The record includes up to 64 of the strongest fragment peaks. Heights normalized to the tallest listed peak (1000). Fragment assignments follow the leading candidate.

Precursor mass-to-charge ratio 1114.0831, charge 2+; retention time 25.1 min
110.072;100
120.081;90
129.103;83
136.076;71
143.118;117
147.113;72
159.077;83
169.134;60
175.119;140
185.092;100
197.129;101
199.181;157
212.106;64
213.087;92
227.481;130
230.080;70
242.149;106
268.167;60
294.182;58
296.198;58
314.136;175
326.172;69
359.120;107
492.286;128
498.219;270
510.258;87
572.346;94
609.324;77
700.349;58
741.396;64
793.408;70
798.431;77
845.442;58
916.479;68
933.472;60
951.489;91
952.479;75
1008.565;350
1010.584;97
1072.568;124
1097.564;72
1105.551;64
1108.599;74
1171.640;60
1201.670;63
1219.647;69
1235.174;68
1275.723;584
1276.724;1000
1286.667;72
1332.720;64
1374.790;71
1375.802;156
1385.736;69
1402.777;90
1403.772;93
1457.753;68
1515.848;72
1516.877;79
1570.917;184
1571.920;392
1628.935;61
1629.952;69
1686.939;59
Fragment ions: 147.113 is y1 +K; 572.346 is y6; 845.442 is y9 +GDT; 916.479 is y10 +A; 1072.568 is y12 +GV; 1171.640 is y13 +V; 1286.667 is y14 +D; 1385.736 is y15 +V; 242.149 is b2 +IQ; 129.103 is y1-H2O; 120.081 is immonium F
Matches:
- IQPDIGFAVDVGVAGDTPGVTAK, 90%
PTMs: none; Elemental formula: C99H159N25O33; Calculated mass: 2226.1532 Da; Bond coverage: 9 of 22; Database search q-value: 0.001

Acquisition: The enzyme used for digestion was trypsin. These are HCD spectra acquired on Q Exactive HF.